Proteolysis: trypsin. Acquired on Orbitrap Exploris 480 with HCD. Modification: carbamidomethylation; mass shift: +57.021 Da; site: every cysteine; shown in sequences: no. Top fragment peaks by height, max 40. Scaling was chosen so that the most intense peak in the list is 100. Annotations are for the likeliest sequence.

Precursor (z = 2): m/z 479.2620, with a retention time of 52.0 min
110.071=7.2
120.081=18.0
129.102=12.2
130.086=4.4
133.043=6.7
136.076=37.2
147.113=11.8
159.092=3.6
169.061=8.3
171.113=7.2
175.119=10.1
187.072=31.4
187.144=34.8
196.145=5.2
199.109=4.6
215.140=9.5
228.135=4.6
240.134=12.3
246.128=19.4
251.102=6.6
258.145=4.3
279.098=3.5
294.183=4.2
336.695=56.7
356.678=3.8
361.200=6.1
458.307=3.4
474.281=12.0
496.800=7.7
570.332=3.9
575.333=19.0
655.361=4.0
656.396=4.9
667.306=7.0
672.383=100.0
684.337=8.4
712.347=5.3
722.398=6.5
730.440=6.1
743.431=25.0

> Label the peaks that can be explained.
175.12: y1 +R, 361.20: y2 +W, 474.28: y3 +L, 575.33: y4 +T, 672.38: y5 +P, 336.70: y5(2+), 187.07: b2 +EG, 655.36: y5-17, 169.06: b2-18, 258.15: a3, 171.11: int. PT-28, 187.14: int. TL-28, 199.11: int. PT, 215.14: int. TL, 159.09: immonium W

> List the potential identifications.
  EGVPTLWR (near certain)

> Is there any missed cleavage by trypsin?
Zero missed sites.